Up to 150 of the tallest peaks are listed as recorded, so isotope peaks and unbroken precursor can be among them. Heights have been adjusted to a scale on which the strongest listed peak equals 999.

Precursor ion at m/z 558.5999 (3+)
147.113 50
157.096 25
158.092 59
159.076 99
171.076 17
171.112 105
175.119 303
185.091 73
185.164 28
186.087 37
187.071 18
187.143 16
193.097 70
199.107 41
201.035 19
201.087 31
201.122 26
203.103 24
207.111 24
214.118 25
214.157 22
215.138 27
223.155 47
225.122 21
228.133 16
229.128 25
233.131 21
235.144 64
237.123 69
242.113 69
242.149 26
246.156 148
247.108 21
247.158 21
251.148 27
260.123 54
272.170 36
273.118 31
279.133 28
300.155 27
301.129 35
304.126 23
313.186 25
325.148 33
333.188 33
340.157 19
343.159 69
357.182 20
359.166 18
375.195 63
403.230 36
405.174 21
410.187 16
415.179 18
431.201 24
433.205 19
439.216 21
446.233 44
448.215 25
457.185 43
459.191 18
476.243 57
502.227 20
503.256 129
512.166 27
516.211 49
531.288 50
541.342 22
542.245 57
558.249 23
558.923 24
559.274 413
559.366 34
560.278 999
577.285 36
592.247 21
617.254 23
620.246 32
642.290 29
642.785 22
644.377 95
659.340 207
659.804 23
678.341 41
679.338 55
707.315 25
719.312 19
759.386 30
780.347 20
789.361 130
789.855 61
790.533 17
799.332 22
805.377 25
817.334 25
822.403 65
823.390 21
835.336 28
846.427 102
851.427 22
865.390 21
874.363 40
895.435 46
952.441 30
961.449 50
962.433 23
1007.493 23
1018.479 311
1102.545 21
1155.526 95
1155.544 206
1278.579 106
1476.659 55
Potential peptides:
1. ATSGANGPGSATASASNPR: good
Formula: C65H108N24O28
Calculated mass: 1672.7765 Da
Precursor mass error: +0.8 ppm
Intensity explained: 20%
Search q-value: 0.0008
Precursor neutral mass: 1672.778 Da
Order not fixed by the main ion series: A1-S3, A5-N6, G7-P8, S10-A15, S16-N17
Fragment matches: {"1018.479": "y11", "175.119": "y1", "1155.544": "y13-NH3", "242.113": "b3-H2O", "343.159": "y7-NH3++", "237.123": "y4++", "158.092": "y1-NH3", "679.338": "y15++", "260.123": "b3", "961.449": "y10", "272.170": "y2", "502.227": "b6"}

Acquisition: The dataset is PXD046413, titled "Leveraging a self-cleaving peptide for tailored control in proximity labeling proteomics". Organism: Homo sapiens. Conditions of this sample: material: cells; extract: streptavidin pull-down of biotinylated proteins. The proteins had been digested by trypsin. The experiment used Q Exactive HF as its mass spectrometer. Fragments with a clear isotope pattern were recalculated as singly charged ions.